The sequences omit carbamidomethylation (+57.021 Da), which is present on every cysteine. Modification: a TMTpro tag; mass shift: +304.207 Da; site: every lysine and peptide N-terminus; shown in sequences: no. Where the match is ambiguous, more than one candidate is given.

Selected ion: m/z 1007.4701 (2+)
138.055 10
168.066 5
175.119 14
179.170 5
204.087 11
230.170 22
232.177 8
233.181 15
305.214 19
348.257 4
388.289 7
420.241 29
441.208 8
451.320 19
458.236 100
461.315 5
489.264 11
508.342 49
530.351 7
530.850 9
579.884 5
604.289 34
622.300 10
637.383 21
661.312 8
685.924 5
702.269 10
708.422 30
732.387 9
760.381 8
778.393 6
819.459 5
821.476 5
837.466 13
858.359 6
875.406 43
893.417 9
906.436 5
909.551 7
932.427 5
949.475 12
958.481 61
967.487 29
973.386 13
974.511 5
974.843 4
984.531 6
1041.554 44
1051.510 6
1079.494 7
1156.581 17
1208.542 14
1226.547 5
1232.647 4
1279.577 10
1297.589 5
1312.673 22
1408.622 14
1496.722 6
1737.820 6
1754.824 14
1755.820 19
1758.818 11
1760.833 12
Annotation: 451.320 -> y1 +K, 508.342 -> y2 +G, 637.383 -> y3 +E, 708.422 -> y4 +A, 837.466 -> y5 +E, 984.531 -> y6 +F, 1041.554 -> y7 +G, 1156.581 -> y8 +D, 1312.673 -> y10 +GV, 420.241 -> b1 +D, 702.269 -> b3 +S(ph)D, 858.359 -> b5 +GV, 973.386 -> b6 +D, 819.459 -> y5-H2O, 1496.722 -> y12-H3PO4, 489.264 -> b2-H3PO4, 604.289 -> b3-H3PO4, 661.312 -> b4-H3PO4, 760.381 -> b5-H3PO4, 875.406 -> b6-H3PO4, 932.427 -> b7-H3PO4, 1079.494 -> b8-H3PO4, 1208.542 -> b9-H3PO4, 1279.577 -> b10-H3PO4, 1408.622 -> b11-H3PO4, 958.481 -> precursor-H3PO4++, 305.214 -> intact tag
Putative IDs:
1. DS(ph)DGVDGFEAEGK | 99%
Error: +1.5 ppm
Explained intensity: 55%
Bond coverage: 10 of 12
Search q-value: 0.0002
From protein: Zinc finger RNA-binding protein (ZFR, Q96KR1)
Residues: 1053-1065
Species: Homo sapiens
Precursor neutral mass: 2012.926 Da
Order not shown by the fragments: S2-D3, G4-V5

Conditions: Sample source (organism): Homo sapiens. Sample conditions: strain: HEC-50B; material: cells; time: 12 days culture; extract: phosphopeptides (Fe-NTA enrichment); mixed conditions: wild type and MAPK14 knockout, 2D monolayer and 3D spheroid; fraction: 3. Digestion of the proteins employed trypsin. The fragmentation method was HCD, and the measurements were made on Orbitrap Exploris 480.